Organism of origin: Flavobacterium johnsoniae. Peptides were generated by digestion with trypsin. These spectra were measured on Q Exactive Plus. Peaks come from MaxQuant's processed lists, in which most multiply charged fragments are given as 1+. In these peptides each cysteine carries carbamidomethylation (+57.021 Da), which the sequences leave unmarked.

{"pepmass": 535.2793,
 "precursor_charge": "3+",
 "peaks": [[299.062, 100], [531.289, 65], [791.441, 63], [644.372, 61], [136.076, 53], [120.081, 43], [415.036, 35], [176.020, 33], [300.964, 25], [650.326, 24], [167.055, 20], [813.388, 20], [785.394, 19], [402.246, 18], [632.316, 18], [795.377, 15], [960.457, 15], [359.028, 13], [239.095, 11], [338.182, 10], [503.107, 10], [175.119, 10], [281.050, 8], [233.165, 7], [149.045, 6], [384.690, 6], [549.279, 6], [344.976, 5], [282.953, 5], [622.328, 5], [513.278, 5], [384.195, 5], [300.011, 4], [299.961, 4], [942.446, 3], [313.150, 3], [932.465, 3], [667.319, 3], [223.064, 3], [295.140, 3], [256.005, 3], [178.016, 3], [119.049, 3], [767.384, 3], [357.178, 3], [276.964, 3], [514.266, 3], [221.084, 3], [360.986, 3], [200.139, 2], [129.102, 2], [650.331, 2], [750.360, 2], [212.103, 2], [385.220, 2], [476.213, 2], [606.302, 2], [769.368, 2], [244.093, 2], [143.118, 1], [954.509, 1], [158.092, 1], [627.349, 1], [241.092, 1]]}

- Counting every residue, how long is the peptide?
  Its length is 13 residues.

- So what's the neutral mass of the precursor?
  A neutral mass of 1602.816 Da follows from (m/z − 1.00728) × 3.

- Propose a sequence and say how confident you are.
  VTHPNTYFIENIR
Confidence in the match: very high

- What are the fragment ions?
  120.08 = Imm-F; 136.08 = Imm-Y; 158.09 = y1-NH3; 175.12 = y1; 212.10 = int PN; 244.09 = int EN; 295.14 = int PNT-H2O; 313.15 = int PNT; 338.18 = b3; 357.18 = int IEN; 385.22 = y3-NH3; 402.25 = y3; 476.21 = int PNTY; 513.28 = y4-H2O; 514.27 = y4-NH3; 531.29 = y4; 549.28 = b5; 622.33 = a6; 627.35 = y5-NH3; 632.32 = b6-H2O; 644.37 = y5; 650.33 = b6; 785.39 = a7; 791.44 = y6; 795.38 = b7-H2O; 813.39 = b7; 932.47 = a8; 942.45 = b8-H2O; 954.51 = y7; 960.46 = b8

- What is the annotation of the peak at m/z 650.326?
  m/z 650.326: b6, the first 6 residues (VTHPNT), charge 1+.

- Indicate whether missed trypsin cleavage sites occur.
  No.